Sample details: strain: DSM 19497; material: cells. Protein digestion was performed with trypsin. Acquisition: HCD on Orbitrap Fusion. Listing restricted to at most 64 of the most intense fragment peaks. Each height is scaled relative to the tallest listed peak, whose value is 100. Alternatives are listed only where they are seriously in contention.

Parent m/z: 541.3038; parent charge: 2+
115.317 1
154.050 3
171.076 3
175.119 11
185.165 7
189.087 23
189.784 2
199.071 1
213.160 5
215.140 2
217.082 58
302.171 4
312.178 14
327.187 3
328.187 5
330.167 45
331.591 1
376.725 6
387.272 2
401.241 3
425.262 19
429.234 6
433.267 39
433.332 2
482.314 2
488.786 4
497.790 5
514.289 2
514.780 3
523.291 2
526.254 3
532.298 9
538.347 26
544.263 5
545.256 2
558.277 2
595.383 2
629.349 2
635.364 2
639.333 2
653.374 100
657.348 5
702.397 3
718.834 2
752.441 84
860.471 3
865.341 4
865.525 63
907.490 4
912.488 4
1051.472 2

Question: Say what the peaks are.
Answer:
y1: 175.119
y2: 312.178
y3: 425.262
y4: 538.347
y5: 653.374
y5++: 327.187
y6: 752.441
y6++: 376.725
y7: 865.525
y7++: 433.267
y8++: 497.790
b2: 217.082
b3: 330.167
b4: 429.234
b5: 544.263
b6: 657.348
b8: 907.490
y5-H2O: 635.364
y8-H2O++: 488.786
b2-H2O: 199.071
b5-H2O: 526.254
b6-H2O: 639.333
a2: 189.087
a3: 302.171
a4: 401.241
a6: 629.349
prec-H2O++: 532.298
int(LV-CO): 185.165
int(LV): 213.160
int(LVD): 328.187

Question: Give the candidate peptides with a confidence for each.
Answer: SELVDLIHR, probability 99%

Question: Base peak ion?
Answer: m/z: 653.374 | Ion: y5 | Description: the last 5 residues (DLIHR), charge 1+